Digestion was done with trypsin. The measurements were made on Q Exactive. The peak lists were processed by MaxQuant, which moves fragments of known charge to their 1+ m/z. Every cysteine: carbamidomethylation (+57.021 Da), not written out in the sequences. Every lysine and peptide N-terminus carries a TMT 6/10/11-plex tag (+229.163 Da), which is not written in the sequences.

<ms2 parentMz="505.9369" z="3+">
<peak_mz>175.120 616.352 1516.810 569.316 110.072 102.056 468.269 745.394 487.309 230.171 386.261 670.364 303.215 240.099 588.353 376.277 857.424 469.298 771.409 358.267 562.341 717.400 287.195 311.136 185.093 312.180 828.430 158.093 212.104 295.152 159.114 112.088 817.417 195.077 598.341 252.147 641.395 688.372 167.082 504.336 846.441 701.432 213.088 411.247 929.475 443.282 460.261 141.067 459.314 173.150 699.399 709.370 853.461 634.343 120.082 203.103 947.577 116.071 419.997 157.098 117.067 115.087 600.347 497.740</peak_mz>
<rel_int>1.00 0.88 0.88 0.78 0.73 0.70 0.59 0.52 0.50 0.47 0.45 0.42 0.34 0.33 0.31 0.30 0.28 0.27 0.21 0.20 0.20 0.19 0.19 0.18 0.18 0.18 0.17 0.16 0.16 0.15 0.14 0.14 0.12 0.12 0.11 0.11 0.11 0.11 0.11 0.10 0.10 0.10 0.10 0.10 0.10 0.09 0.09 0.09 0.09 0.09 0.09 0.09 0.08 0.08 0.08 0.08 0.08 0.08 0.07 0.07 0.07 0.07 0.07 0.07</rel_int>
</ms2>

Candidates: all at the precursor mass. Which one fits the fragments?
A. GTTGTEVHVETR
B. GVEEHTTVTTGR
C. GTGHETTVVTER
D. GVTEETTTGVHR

GVTEETTTGVHR, candidate D.

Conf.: confident
Peak identities:
175.120  y(1)
616.352  b(4)
569.316  y(5)
110.072  H immonium
102.056  E immonium
468.269  y(4)
745.394  b(5)
487.309  b(3)
230.171  tag ion
386.261  b(2)
670.364  y(6)
588.353  a(4)
469.298  b(3)-H2O
771.409  y(7)
358.267  a(2)
717.400  a(5)
287.195  b(1)
185.093  internal-TT-H2O
312.180  y(2)
828.430  b(6)-H2O
158.093  y(1)-NH3
295.152  y(2)-NH3
112.088  R-NH3 immonium
598.341  b(4)-H2O
846.441  b(6)
411.247  y(3)
929.475  b(7)-H2O
459.314  a(3)
203.103  internal-TT
157.098  internal-GV